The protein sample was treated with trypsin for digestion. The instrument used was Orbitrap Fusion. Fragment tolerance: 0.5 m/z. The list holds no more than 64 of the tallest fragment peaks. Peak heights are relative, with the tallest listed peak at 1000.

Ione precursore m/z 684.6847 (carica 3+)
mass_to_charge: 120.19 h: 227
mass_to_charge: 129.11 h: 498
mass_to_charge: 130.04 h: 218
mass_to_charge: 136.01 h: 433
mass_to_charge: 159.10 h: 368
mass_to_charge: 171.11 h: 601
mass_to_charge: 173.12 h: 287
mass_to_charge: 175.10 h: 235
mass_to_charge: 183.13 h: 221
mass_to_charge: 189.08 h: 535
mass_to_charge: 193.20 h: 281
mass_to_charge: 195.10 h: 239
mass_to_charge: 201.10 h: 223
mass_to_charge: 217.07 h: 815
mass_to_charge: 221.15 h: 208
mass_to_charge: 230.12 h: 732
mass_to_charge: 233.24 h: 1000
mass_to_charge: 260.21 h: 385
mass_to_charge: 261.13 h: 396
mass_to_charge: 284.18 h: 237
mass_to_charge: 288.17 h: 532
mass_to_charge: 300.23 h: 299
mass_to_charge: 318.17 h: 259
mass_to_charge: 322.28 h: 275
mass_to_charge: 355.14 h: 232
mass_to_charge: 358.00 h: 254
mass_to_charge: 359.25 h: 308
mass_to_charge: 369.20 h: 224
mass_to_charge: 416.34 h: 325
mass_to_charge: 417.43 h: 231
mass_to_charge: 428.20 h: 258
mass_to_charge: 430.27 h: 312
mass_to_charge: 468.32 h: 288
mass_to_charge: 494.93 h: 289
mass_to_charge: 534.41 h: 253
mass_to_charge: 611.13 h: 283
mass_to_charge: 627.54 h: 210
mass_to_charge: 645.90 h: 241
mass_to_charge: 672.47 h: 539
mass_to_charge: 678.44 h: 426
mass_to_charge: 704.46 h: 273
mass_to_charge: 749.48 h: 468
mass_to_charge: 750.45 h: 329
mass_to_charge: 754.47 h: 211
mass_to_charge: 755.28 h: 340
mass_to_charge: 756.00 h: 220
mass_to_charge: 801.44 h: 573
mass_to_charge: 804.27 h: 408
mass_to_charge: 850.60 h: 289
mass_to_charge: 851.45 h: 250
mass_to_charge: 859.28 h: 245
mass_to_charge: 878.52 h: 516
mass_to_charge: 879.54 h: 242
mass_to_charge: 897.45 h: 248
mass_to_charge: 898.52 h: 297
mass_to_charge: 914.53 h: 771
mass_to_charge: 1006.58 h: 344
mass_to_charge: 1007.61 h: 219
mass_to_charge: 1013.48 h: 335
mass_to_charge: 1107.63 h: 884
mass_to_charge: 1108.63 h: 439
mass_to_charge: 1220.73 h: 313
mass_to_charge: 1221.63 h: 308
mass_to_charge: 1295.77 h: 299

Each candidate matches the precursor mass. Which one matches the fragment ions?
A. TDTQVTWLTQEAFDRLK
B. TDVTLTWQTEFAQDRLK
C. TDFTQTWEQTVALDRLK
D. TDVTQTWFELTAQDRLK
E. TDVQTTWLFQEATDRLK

It is A, TDTQVTWLTQEAFDRLK.

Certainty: 99%
Identified fragments: {"immonium F": 120.19, "y1-H2O": 129.11, "immonium W": 159.10, "a2": 189.08, "b2": 217.07, "y2": 260.21, "b3-H2O": 300.23, "b3": 318.17, "y3": 416.34, "b4-H2O": 428.20, "y8-H2O²⁺": 494.93, "y10²⁺": 611.13, "y5": 678.44, "y6": 749.48, "y12²⁺": 754.47, "y13²⁺": 804.27, "y7": 878.52, "y7 isotope": 879.54, "y8": 1006.58, "y8 isotope": 1007.61, "y9": 1107.63, "y9 isotope": 1108.63, "y10": 1220.73}